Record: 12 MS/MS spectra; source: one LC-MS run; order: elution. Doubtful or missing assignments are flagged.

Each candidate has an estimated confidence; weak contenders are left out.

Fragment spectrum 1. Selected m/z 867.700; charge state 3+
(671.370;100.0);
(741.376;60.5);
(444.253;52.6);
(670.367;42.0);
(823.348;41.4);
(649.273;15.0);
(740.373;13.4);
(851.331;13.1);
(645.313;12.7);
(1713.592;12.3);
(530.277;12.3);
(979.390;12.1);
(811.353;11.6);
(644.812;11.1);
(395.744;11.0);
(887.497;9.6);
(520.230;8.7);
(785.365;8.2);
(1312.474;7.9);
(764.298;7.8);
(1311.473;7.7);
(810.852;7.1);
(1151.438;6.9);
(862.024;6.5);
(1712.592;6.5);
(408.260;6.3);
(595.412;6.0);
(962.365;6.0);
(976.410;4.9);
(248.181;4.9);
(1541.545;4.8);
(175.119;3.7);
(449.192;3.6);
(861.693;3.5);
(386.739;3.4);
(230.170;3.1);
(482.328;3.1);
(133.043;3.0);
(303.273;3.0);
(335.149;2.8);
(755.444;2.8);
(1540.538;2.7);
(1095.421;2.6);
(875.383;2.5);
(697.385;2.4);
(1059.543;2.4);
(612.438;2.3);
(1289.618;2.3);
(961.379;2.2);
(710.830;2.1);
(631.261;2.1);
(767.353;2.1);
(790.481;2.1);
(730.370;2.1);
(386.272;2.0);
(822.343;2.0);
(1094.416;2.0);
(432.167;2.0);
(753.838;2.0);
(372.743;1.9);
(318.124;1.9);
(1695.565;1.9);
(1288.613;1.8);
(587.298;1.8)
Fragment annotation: y1 +R at 175.119, y2 +C[+57.0215] at 335.149, y3 +N at 449.192, y4 +A at 520.230, y5 +E at 649.273, y6 +D at 764.298, y7 +S at 851.331, y8 +Q at 979.390, y9 +D at 1094.416, y10 +G at 1151.438, y11 +C[+57.0215] at 1311.473, y13 +ND at 1540.538, y15 +GD at 1712.592, b1 +[+229.1629]-R at 386.272, b3 +LL at 612.438, b4^2 +C[+57.0215] at 386.739, b5 +N[+0.9840] at 887.497, b5^2 at 444.253, b7 +GD at 1059.543, b7^2 at 530.277, b8^2 +N at 587.298, b9 +D at 1288.613, b9^2 at 644.812, b12^2 +C[+57.0215]GD at 810.852, y2-NH3 at 318.124, y3-NH3 at 432.167, y5-H2O at 631.261, y8-H2O at 961.379, y8-NH3 at 962.365, y15-NH3 at 1695.565, b2-NH3 at 482.328, b3-NH3 at 595.412, b4-NH3 at 755.444, C(cam) immonium at 133.043, whole tag at 230.170, b9^2 M+1 at 645.313, b12^2 M+1 at 811.353, y9 M+1 at 1095.421, b9 M+1 at 1289.618, y11 M+1 at 1312.474, y13 M+1 at 1541.545, y15 M+1 at 1713.592
Best candidate: [+229.1629]-RLLC[+57.0215]N[+0.9840]GDNDC[+57.0215]GDQSDEANC[+57.0215]R isolated at M+2
P(correct): 90%
Modifications: a TMT 6/10/11-plex tag on the N-terminus, carbamidomethylation on C4, deamidation on N5, carbamidomethylation on C10 and carbamidomethylation on C19
Elemental formula: C95[13C]4H160N33[15N]O42S3
Bond coverage: 17 of 19
Species: Mus musculus

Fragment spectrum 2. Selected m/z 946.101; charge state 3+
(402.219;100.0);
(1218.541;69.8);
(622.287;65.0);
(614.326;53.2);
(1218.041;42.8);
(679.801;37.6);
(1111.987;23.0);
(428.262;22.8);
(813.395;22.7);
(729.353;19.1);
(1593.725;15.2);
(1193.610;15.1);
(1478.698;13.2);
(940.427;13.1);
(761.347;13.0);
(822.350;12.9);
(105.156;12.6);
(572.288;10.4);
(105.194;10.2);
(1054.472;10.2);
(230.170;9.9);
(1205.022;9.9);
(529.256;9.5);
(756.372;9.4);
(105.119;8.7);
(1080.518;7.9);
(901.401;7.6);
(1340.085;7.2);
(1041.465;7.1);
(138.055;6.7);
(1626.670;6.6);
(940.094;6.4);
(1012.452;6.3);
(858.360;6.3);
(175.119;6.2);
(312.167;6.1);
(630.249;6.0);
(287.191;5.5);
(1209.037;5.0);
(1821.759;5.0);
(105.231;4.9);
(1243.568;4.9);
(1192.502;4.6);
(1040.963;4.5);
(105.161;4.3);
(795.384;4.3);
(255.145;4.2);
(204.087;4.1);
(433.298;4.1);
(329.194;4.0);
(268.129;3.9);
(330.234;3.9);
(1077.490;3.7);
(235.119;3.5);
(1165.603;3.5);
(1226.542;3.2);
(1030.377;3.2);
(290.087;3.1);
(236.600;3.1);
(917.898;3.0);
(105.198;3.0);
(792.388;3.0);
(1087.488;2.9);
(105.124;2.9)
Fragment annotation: y1 +R at 175.119, y3 +GP at 329.194, y4 +V at 428.262, y6 +GE at 614.326, y7 +D at 729.353, y9 +GD at 901.401, y10^2 +R at 529.256, y12 +GE at 1243.568, y12^2 at 622.287, y13^2 +D at 679.801, y16^2 +P[+15.9949]GD at 822.350, y20^2 at 1012.452, y21^2 +G at 1040.963, y25^2 at 1218.041, b1 +[+229.1629]-G at 287.191, b2 +D at 402.219, b4 +P[+15.9949]G at 572.288, b6 +PS at 756.372, b7 +G at 813.395, b10 +PP[+15.9949]G at 1080.518, b11 +I at 1193.610, b14 +P[+15.9949]GD at 1478.698, b15 +D at 1593.725, b20^2 at 1054.472, b21^2 +D at 1111.987, b23^2 +GE at 1205.022, y2-NH3 at 255.145, y3-NH3 at 312.167, y12-NH3 at 1226.542, y16-NH3 at 1626.670, y25-H2O^2 at 1209.037, b7-H2O at 795.384, a11 at 1165.603, precursor-H2O^3 at 940.094, precursor-NH3^3 at 940.427, P[+15.9949]GP internal at 268.129, whole tag at 230.170, y21^2 M+1 at 1041.465, y25^2 M+1 at 1218.541
Best candidate: [+229.1629]-GDP[+15.9949]GPSGPP[+15.9949]GIP[+15.9949]GDDGERGDDGEVGPR
P(correct): 70%

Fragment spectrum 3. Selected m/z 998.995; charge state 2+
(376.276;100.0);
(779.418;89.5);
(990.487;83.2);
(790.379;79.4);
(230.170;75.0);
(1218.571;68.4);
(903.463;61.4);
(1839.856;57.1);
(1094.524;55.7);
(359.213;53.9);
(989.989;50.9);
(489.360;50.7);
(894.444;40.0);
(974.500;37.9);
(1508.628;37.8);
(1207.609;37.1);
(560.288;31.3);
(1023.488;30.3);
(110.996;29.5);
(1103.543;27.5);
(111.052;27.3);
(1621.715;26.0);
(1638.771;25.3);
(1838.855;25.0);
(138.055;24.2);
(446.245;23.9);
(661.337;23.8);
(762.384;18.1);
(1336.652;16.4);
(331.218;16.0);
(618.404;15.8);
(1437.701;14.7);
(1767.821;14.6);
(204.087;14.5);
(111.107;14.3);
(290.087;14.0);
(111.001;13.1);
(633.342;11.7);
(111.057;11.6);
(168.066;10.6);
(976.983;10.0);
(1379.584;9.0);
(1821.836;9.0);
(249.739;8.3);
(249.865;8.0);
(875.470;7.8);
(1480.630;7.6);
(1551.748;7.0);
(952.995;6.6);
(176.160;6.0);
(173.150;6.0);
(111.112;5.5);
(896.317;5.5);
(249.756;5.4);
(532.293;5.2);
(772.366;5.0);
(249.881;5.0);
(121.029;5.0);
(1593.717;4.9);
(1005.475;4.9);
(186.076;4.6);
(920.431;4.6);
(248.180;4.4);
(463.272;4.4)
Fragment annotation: -
Best candidate: none found

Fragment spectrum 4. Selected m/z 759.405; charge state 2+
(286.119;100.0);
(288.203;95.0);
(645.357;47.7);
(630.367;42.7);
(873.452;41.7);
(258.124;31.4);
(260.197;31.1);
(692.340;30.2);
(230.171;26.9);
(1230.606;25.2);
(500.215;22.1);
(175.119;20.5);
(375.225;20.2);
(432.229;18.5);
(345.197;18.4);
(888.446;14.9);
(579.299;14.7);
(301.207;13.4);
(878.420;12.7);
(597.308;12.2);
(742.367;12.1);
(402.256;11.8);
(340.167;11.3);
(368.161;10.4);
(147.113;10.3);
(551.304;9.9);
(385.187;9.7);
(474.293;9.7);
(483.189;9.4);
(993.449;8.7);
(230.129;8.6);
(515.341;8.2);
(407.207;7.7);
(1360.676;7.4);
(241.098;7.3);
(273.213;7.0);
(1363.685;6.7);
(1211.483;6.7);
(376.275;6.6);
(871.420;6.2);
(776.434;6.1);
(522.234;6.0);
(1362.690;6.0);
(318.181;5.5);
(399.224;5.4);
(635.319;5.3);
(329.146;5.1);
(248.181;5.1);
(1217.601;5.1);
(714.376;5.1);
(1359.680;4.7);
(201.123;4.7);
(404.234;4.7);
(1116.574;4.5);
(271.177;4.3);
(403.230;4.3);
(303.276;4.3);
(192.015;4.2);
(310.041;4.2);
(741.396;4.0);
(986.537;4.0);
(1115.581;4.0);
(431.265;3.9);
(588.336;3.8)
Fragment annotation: y1 +R at 175.119, y2 +L at 288.203, y3 +D at 403.230, y5 +LE at 645.357, y7 +QN[+0.9840] at 888.446, y10 +TID at 1217.601, b1 +[+229.1629]-A at 301.207, b2 +T at 402.256, b3 +I at 515.341, b4 +D at 630.367, b6 +QN[+0.9840] at 873.452, b7 +L at 986.537, b8 +E at 1115.581, b9 +D at 1230.606, y2-NH3 at 271.177, y6-H2O at 742.367, y7-NH3 at 871.420, b5-NH3 at 741.396, a1 at 273.213, whole tag at 230.171
Best candidate: [+229.1629]-ATIDQN[+0.9840]LEDLR
P(correct): 98%
Modifications: a TMT 6/10/11-plex tag on the N-terminus and deamidation on N6
Elemental formula: C61[13C]4H109N16[15N]O24
Bond coverage: 9 of 10
Species: Mus musculus

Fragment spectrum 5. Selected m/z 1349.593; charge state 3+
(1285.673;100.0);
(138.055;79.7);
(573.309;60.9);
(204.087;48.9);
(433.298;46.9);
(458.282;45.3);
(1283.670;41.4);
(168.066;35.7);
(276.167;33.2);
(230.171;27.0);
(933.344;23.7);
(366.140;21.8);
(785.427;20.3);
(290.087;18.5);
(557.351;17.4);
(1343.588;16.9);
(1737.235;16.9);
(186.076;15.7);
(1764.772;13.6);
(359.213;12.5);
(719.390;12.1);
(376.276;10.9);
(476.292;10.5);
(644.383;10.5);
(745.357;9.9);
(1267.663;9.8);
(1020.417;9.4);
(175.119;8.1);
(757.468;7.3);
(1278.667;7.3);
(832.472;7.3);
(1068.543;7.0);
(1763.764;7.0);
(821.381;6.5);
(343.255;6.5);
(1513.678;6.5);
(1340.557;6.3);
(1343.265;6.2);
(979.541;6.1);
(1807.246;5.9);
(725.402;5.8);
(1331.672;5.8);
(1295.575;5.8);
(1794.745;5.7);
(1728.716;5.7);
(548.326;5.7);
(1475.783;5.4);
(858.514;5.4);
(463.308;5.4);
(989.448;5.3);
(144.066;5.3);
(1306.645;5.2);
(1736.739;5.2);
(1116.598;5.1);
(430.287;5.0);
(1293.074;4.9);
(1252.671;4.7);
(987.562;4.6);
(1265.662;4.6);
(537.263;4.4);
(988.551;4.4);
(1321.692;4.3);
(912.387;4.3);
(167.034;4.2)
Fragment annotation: y1 +K[+229.1629] at 376.276, y2 +G at 433.298, y3 +D at 548.326, y5 +GN at 719.390, y6 +L at 832.472, y7 +F at 979.541, y14 at 1764.772, y29^2 at 1794.745, precursor-H2O^3 at 1343.588, whole tag at 230.171
Best candidate: [+229.1629]-DNGDC[+57.0215]DQFC[+57.0215]REEQNSVVC[+57.0215]SC[+57.0215]ASGYFLGNDGK[+229.1629]
P(correct): 85%
Modifications: a TMT 6/10/11-plex tag on the N-terminus, carbamidomethylation on C5, carbamidomethylation on C9, carbamidomethylation on C18, carbamidomethylation on C20 and a TMT 6/10/11-plex tag on K31
Elemental formula: C159[13C]8H254N46[15N]2O61S4
Bond coverage: 8 of 30
Species: Mus musculus

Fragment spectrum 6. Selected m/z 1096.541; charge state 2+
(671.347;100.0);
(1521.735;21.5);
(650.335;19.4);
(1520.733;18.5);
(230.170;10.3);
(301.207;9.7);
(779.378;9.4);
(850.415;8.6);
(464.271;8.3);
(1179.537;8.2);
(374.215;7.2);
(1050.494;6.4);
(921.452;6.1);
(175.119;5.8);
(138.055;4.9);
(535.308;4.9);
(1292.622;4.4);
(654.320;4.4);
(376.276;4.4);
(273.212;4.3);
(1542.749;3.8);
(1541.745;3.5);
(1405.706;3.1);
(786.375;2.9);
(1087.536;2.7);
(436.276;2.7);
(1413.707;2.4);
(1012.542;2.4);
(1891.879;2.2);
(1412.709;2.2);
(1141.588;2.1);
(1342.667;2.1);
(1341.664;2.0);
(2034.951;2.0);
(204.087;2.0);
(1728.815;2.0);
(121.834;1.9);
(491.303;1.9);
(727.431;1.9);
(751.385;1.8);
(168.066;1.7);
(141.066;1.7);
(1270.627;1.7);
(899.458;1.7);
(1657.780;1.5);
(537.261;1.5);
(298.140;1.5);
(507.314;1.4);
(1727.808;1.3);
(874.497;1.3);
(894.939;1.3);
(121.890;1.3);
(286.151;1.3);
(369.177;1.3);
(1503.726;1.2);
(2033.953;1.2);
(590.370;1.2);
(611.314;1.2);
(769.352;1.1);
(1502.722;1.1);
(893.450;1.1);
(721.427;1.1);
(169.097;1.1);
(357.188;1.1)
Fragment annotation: y1 +R at 175.119, y3 +AQ at 374.215, y6 +PAE at 671.347, y7 +D at 786.375, y8 +L at 899.458, y9 +L at 1012.542, y10 +E at 1141.588, y11 +E at 1270.627, y12 +A at 1341.664, y13 +A at 1412.709, y14 +E at 1541.745, y16 +AD at 1727.808, b1 +[+229.1629]-A at 301.207, b2 +Y at 464.271, b3 +A at 535.308, b4 +D at 650.335, b5 +E at 779.378, b6 +A at 850.415, b7 +A at 921.452, b8 +E at 1050.494, b9 +E at 1179.537, b10 +L at 1292.622, b11 +L at 1405.706, b12 +D at 1520.733, y2-NH3 at 286.151, y3-NH3 at 357.188, y6-NH3 at 654.320, y7-NH3 at 769.352, b12-H2O at 1502.722, a1 at 273.212, a2 at 436.276, a3 at 507.314, a5 at 751.385, precursor-NH3^2 at 1087.536, PA internal at 169.097, PAE internal at 298.140, PAEA internal at 369.177, whole tag at 230.170, y12 M+1 at 1342.667, y13 M+1 at 1413.707, b12-H2O M+1 at 1503.726, b12 M+1 at 1521.735, y14 M+1 at 1542.749, y16 M+1 at 1728.815
Best candidate: [+229.1629]-AYADEAAEELLDPAEAQR isolated at M+1
P(correct): 99%
Modifications: a TMT 6/10/11-plex tag on the N-terminus
Elemental formula: C91[13C]4H148N23[15N]O35
Bond coverage: 14 of 17
Species: Mus musculus

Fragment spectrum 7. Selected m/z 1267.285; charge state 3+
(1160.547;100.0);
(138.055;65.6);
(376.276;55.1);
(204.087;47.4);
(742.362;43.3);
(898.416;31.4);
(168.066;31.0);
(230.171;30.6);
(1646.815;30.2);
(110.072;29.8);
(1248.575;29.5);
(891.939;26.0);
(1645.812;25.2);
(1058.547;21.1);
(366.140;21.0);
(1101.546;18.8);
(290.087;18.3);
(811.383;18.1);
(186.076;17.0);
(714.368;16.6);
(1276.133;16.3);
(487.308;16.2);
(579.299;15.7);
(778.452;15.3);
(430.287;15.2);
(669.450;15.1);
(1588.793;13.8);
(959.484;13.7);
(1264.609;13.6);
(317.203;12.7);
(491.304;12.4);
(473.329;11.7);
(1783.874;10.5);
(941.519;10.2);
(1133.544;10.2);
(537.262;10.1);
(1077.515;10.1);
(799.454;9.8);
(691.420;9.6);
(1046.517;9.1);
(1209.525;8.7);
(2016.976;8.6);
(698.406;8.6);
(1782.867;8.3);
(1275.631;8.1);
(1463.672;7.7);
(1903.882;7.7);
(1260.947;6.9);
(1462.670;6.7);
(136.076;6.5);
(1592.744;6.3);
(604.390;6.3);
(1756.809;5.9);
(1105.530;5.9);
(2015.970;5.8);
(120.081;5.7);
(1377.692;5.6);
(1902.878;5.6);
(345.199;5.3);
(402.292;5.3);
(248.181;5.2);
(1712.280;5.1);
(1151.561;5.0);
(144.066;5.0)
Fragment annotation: y1 +K[+229.1629] at 376.276, y2 +D at 491.304, y3 +I at 604.390, y4 +S at 691.420, y5 +S at 778.452, y6 +Y at 941.519, y7 +C[+57.0215] at 1101.546, y8 +Y at 1264.609, y9 +L at 1377.692, y11 +PN at 1588.793, y12 +G at 1645.812, y13 +H at 1782.867, y13^2 at 891.939, y20^2 at 1275.631, b1 +[+229.1629]-S at 317.203, b2 +L at 430.287, b3 +G at 487.308, b5 +PN at 698.406, b6 +T at 799.454, b7 +C[+57.0215] at 959.484, b8 +S at 1046.517, b9 +S at 1133.544, b10 +N[+0.9840] at 1248.575, b14 at 1592.744, b16 +YF at 1902.878, b17 +I at 2015.970, b19^2 +HG at 1105.530, a2 at 402.292, precursor-NH3^3 at 1260.947, H immonium at 110.072, F immonium at 120.081, Y immonium at 136.076, whole tag at 230.171, y20^2 M+1 at 1276.133, y12 M+1 at 1646.815, y13 M+1 at 1783.874, b16 M+1 at 1903.882, b17 M+1 at 2016.976
Best candidate: [+229.1629]-SLGPNTC[+57.0215]SSN[+0.9840]GSSLYFIHGPNLYC[+57.0215]YSSIDK[+229.1629] isolated at M+2
P(correct): 90%
Modifications: a TMT 6/10/11-plex tag on the N-terminus, carbamidomethylation on C7, deamidation on N10, carbamidomethylation on C24 and a TMT 6/10/11-plex tag on K30
Elemental formula: C161[13C]8H255N39[15N]2O54S2
Bond coverage: 23 of 29
Species: Mus musculus

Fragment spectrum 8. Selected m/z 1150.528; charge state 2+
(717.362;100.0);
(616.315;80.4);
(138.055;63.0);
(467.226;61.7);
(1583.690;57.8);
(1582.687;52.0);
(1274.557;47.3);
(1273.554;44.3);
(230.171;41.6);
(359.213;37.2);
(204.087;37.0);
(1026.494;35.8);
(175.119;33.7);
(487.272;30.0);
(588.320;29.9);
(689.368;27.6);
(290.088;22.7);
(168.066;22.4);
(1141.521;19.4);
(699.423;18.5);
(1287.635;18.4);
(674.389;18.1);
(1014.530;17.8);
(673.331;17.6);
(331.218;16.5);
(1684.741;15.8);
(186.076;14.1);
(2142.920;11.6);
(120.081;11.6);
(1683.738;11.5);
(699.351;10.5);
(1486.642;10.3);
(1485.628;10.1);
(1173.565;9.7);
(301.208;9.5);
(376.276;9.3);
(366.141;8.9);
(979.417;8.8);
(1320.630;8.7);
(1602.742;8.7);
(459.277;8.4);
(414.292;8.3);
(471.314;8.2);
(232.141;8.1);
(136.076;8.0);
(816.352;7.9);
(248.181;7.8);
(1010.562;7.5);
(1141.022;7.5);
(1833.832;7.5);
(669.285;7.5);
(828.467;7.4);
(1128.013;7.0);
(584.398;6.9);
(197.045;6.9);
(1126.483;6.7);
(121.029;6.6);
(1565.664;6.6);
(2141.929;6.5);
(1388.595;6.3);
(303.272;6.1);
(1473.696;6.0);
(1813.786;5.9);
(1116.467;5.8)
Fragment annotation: y1 +R at 175.119, y3 +YE at 467.226, y5 +SD at 669.285, y6 +F at 816.352, y7 +Y at 979.417, y8 +F at 1126.483, y9 +F at 1273.554, y11 +PD at 1485.628, y12 +P at 1582.687, y13 +T at 1683.738, b1 +[+229.1629]-E at 359.213, b2 +Q at 487.272, b3 +E at 616.315, b4 +T at 717.362, b7 +PPD at 1026.494, b8 +F at 1173.565, b9 +F at 1320.630, y12-NH3 at 1565.664, b4-H2O at 699.351, a1 at 331.218, a2 at 459.277, a3 at 588.320, a4 at 689.368, precursor-H2O^2 at 1141.022, precursor-NH3^2 at 1141.521, F immonium at 120.081, Y immonium at 136.076, whole tag at 230.171, y9 M+1 at 1274.557, y11 M+1 at 1486.642, y12 M+1 at 1583.690, y13 M+1 at 1684.741
Best candidate: [+229.1629]-EQETPPDFFYFSDYER isolated at M+1
P(correct): 99%
Modifications: a TMT 6/10/11-plex tag on the N-terminus
Elemental formula: C104[13C]4H144N21[15N]O34
Bond coverage: 12 of 15
Species: Mus musculus

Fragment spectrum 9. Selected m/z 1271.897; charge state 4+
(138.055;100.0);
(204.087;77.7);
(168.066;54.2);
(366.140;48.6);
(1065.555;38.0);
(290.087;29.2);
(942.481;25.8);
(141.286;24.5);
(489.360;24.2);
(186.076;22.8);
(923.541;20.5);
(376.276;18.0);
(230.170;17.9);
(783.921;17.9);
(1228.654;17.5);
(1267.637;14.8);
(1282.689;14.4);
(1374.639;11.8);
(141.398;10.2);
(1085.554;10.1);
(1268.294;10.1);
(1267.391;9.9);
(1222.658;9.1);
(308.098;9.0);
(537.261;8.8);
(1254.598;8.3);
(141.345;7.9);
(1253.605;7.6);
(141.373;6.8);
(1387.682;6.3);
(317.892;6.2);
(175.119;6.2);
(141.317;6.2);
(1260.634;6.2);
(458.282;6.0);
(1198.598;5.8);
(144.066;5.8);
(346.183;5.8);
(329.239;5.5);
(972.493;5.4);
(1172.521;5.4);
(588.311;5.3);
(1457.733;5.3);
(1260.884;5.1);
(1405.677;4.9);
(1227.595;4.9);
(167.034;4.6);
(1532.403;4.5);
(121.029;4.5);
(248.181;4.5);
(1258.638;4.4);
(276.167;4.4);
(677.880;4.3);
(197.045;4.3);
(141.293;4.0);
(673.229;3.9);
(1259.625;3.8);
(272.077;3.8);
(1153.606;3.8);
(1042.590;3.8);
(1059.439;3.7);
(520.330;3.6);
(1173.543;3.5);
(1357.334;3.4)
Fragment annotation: y1 +K[+229.1629] at 376.276, y2 +L at 489.360, y6 at 923.541, y9 +PFD at 1282.689, y21^2 at 1457.733, b1 +[+229.1629]-V at 329.239, b2 +E at 458.282, b6 at 972.493, b9^2 +ILR at 677.880, b11^2 +PD at 783.921, b14^2 +TTD at 942.481, b19^2 at 1198.598, b32^3 at 1387.682, b36^3 at 1532.403, precursor-NH3^4 at 1267.391, whole tag at 230.170, precursor-NH3^4 M+1 at 1267.637
Best candidate: [+229.1629]-VEQQEEILRPDTTDQGTPEFPEEELC[+57.0215]SGK[+229.1629]PFDAFTDLK[+229.1629] isolated at M+1
P(correct): 90%
Modifications: a TMT 6/10/11-plex tag on the N-terminus, carbamidomethylation on C26, a TMT 6/10/11-plex tag on K29 and a TMT 6/10/11-plex tag on K38
Elemental formula: C215[13C]12H351N50[15N]3O76S
Bond coverage: 12 of 37
Species: Mus musculus

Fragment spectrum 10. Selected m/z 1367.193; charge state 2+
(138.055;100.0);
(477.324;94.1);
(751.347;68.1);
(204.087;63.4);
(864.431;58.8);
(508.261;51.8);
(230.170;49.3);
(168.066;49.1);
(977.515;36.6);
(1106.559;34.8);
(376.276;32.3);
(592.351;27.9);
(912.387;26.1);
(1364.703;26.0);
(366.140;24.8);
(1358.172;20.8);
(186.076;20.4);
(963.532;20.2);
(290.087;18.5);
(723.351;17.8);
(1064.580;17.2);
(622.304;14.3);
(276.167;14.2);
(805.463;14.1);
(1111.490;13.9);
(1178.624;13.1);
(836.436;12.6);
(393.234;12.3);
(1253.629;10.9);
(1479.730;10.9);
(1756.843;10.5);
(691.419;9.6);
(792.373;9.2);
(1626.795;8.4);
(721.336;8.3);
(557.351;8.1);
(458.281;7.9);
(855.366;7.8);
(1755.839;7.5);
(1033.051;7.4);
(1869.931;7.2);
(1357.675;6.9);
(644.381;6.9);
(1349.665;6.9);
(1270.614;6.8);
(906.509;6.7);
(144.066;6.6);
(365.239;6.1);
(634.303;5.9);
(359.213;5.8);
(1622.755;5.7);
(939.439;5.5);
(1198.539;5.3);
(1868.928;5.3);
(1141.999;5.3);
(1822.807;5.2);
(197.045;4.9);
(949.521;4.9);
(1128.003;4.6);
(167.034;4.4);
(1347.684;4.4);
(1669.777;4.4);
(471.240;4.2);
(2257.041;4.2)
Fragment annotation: y1 +K[+229.1629] at 376.276, y2 +T at 477.324, y3 +D at 592.351, y4 +V at 691.419, y5 +N at 805.463, y6 +T at 906.509, y7 +G at 963.532, y8 +T at 1064.580, y9 +N at 1178.624, y10 +W at 1364.703, y11 +D at 1479.730, y12 +F at 1626.795, y13 +E at 1755.839, y14 +I at 1868.928, b1 +[+229.1629]-Y at 393.234, b2 +D at 508.261, b3 +N at 622.304, b4 +E at 751.347, b5 +I at 864.431, b6 +I at 977.515, b7 +E at 1106.559, b8 +F at 1253.629, y10-NH3 at 1347.684, a1 at 365.239, a4 at 723.351, a5 at 836.436, a6 at 949.521, precursor-H2O^2 at 1357.675, precursor-NH3^2 at 1358.172, whole tag at 230.170, y13 M+1 at 1756.843, y14 M+1 at 1869.931
Best candidate: [+229.1629]-YDNEIIEFDWNTGTNVDTK[+229.1629] isolated at M+1
P(correct): 90%
Modifications: a TMT 6/10/11-plex tag on the N-terminus and a TMT 6/10/11-plex tag on K19
Elemental formula: C116[13C]8H184N26[15N]2O41
Bond coverage: 18 of 18
Species: Mus musculus

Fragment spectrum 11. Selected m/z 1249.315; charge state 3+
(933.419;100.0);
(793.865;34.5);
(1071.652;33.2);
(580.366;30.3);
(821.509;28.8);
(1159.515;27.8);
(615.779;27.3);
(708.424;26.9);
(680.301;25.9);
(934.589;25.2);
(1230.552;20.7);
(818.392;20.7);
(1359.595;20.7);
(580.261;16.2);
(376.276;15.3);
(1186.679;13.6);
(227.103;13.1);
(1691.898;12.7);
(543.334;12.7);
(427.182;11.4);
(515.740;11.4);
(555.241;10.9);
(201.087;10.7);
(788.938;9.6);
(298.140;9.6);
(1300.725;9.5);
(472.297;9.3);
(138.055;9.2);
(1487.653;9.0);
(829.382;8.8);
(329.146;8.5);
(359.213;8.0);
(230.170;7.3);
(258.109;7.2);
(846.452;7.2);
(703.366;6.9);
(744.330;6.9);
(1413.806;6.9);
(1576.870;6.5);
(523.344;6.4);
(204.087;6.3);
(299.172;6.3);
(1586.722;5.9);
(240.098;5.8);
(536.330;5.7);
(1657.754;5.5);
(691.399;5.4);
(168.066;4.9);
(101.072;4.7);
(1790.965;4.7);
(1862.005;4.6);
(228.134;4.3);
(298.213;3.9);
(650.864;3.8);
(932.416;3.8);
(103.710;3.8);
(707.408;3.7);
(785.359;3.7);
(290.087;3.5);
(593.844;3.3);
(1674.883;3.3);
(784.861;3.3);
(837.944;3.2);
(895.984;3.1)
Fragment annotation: y1 +K[+229.1629] at 376.276, y2 +F at 523.344, y3 +G at 580.366, y4 +Q at 708.424, y5 +L at 821.509, y6 +L at 934.589, y7 +H at 1071.652, y7^2 at 536.330, y8 +N[+0.9840] at 1186.679, y8^2 at 593.844, y9 +N at 1300.725, y9^2 at 650.864, y10 +L at 1413.806, y10^2 at 707.408, y11 +Y at 1576.870, y11^2 at 788.938, y12 +D at 1691.898, y12^2 at 846.452, y13 +V at 1790.965, y13^2 at 895.984, y14 +A at 1862.005, b1 +[+229.1629]-E at 359.213, b2 +L at 472.297, b3 +A at 543.334, b4 +C[+57.0215] at 703.366, b5 +D at 818.392, b6 +D at 933.419, b8 +PE at 1159.515, b9 +A at 1230.552, b10 +E at 1359.595, b11 +Q at 1487.653, b12 +V at 1586.722, b13 +A at 1657.754, y4-NH3 at 691.399, y12-NH3 at 1674.883, y12-NH3^2 at 837.944, EA internal at 201.087, PE internal at 227.103, QV internal at 228.134, EQ-H2O internal at 240.098, EQ internal at 258.109, PEA internal at 298.140, ALL internal at 298.213, QVA internal at 299.172, AEQ internal at 329.146, PEAE internal at 427.182, PEAEQ internal at 555.241, Q immonium at 101.072, whole tag at 230.170
Best candidate: [+229.1629]-ELAC[+57.0215]DDPEAEQVALLAVDYLNN[+0.9840]HLLQGFK[+229.1629] isolated at M+1
P(correct): 90%
Modifications: a TMT 6/10/11-plex tag on the N-terminus, carbamidomethylation on C4, deamidation on N22 and a TMT 6/10/11-plex tag on K29
Elemental formula: C161[13C]8H264N38[15N]2O53S
Bond coverage: 26 of 28
Species: Mus musculus

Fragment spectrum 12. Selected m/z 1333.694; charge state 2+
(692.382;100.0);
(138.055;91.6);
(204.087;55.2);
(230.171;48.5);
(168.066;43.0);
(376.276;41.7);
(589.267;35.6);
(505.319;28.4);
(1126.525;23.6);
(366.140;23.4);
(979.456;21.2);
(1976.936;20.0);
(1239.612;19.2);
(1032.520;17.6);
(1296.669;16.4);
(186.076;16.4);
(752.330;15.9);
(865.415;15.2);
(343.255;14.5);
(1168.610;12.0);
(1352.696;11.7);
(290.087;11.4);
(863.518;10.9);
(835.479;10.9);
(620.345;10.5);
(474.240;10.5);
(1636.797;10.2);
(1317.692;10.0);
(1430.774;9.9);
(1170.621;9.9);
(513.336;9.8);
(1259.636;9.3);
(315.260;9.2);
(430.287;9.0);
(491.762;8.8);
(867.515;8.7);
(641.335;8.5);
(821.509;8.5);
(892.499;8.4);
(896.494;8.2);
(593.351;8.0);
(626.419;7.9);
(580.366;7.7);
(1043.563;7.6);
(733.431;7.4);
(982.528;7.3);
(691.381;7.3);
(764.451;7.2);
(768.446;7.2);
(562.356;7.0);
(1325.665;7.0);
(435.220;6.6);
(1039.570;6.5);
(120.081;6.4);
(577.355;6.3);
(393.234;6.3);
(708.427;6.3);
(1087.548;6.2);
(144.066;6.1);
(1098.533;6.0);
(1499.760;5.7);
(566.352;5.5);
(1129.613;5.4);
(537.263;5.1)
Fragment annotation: y1 +K[+229.1629] at 376.276, y2 +W at 562.356, y4 +TT at 764.451, y5 +V at 863.518, b2 +[+229.1629]-ED at 474.240, b3 +D at 589.267, b4 +Y at 752.330, b5 +L at 865.415, b6 +N at 979.456, b7 +F at 1126.525, b8 +I at 1239.612, b9 +L at 1352.696, b10 +F at 1499.760, y9-NH3 at 1296.669, a7 at 1098.533, F immonium at 120.081, whole tag at 230.171
Best candidate: [+229.1629]-EDDYLNFILFSTDVTTWK[+229.1629] isolated at M+1
P(correct): 99%
Modifications: a TMT 6/10/11-plex tag on the N-terminus and a TMT 6/10/11-plex tag on K18
Elemental formula: C119[13C]8H187N23[15N]2O37
Bond coverage: 13 of 17
Species: Mus musculus

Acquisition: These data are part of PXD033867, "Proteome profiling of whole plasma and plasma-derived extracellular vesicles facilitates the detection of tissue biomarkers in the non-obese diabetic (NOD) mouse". Organism of origin: Mus musculus. Plasma from pre-diabetic NOD mice (a type 1 diabetes model) was profiled as whole depleted plasma and as plasma-derived extracellular vesicle fractions. The aim was to test whether parallel analysis increases proteome depth and helps find tissue-enriched proteins. The sample: strain: NOD; fraction: HiRIEF fraction 02. The proteins had been digested by trypsin. The spectra come from Q Exactive HF, and fragmentation was by HCD.